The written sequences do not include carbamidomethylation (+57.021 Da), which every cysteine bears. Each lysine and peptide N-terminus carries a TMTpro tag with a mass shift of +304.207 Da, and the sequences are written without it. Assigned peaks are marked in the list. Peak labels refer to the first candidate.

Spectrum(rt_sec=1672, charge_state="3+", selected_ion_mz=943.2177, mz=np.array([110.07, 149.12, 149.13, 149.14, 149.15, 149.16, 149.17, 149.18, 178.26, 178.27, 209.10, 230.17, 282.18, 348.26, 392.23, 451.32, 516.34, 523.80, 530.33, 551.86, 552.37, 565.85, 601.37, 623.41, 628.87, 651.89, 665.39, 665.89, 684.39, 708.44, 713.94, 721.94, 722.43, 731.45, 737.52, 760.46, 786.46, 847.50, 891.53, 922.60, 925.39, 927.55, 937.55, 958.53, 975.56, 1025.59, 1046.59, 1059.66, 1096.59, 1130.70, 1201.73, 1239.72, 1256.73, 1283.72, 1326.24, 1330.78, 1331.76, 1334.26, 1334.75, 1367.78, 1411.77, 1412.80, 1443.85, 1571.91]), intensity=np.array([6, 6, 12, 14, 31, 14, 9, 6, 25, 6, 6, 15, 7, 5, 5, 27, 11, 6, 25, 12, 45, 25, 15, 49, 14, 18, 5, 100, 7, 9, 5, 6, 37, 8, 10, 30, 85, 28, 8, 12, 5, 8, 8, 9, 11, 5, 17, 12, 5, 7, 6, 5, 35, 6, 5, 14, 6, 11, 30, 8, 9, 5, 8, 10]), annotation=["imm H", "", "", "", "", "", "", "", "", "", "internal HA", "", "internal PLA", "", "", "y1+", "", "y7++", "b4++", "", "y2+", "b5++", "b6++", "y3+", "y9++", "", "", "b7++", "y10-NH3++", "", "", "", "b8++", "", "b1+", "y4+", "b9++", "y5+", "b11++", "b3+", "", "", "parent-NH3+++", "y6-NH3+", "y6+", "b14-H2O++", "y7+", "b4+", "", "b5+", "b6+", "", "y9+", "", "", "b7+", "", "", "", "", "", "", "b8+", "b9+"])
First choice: KGQHAAEIQPLAQSHATK
Confidence: very strong
PTMs: only the fixed ones; Chemical formula: C106[13C]21H210N30[15N]6O35; Precursor error: +0.9 ppm; Bond coverage: 15 of 17; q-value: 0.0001; Protein: Myoglobin (Mb, P04247); Species: Mus musculus; Neutral mass: 2826.631 Da; Stretches of unproven order: G2-Q3, P10-L11

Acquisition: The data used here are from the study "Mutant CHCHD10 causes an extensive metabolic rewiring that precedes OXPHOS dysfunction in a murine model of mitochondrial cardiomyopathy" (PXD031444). The material is from Mus musculus. Conditions of this sample: material: heart. Peptides were generated by digestion with trypsin. Spectra were acquired by HCD fragmentation; the instrument was Orbitrap Fusion Lumos.